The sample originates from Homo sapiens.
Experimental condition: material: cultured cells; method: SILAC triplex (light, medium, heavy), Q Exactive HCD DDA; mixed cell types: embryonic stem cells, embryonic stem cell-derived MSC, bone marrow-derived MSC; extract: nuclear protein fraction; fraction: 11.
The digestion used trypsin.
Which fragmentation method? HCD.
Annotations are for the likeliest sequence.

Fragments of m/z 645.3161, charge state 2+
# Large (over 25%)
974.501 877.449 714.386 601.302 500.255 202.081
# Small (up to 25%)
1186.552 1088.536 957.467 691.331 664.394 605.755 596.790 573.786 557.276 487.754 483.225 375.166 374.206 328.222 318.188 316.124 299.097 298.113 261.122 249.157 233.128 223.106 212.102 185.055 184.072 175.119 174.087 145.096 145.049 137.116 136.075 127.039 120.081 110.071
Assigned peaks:
ion	m/z
y1 +R	175.119
y4 +PNN	500.255
y5 +T	601.302
y6 +I	714.386
y7 +Y	877.449
y8 +P	974.501
y8++	487.754
y9 +N	1088.536
b2 +NS	202.081
b3 +N	316.124
y4-NH3	483.225
y8-NH3	957.467
b2-H2O	184.072
b2-NH3	185.055
b3-H2O	298.113
b3-NH3	299.097
a2	174.087
int NP	212.102
int PY-CO	233.128
int PY	261.122
int PYI	374.206
int NPY	375.166
imm(Y)	136.075
Sequence: NSNPYITPNNR
Chance of being right: 99%
Modifications: none; Formula: C54H84N18O19; Mass error: +1.3 ppm; Matched intensity: 81%; Bond coverage: 7 of 10; Observed mass: 1288.618 Da